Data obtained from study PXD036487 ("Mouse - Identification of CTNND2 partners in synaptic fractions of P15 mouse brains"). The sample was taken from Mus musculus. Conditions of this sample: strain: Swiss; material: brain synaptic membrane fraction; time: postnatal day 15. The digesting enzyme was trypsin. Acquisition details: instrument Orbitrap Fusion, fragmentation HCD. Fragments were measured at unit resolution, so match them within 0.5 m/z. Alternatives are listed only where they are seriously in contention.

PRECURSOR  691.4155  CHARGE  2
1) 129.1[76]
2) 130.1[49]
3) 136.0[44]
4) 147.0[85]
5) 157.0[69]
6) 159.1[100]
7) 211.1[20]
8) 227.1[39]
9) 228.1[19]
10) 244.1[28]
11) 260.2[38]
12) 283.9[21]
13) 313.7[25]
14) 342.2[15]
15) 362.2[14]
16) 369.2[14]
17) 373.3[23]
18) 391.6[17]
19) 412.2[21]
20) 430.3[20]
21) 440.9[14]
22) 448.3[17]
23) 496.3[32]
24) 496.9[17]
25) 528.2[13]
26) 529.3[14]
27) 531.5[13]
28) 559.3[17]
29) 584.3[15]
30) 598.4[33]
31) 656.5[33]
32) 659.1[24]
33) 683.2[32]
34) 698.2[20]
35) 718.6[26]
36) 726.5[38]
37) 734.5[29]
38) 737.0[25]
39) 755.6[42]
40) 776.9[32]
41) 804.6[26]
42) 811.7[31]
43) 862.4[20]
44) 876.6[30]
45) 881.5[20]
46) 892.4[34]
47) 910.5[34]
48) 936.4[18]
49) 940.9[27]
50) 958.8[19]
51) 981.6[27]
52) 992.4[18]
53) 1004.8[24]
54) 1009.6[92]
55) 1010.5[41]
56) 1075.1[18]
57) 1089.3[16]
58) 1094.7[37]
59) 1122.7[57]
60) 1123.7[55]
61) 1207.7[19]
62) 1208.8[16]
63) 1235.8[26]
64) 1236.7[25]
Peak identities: a1 = 129.1 | y1 = 147.0 | y2 = 260.2 | y3 = 373.3 | y5 = 559.3 | y6 = 656.5 | b6 = 726.5 | y7 = 755.6 | b8 = 910.5 | a9 = 981.6 | b9 = 1009.6 | b9+i = 1010.5 | b10 = 1122.7 | b11 = 1235.8 | b11+i = 1236.7
First choice: RLPMEVPSVILK
Posterior probability: 99%
Theoretical neutral mass: 1380.8163 Da
Mass error: +0.1 ppm
Share of listed intensity explained: 34%
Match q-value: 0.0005
From protein: Constitutive coactivator of PPAR-gamma-like protein 2 (Fam120c, Q8C3F2)
Residues whose order the peaks leave open: R1-E5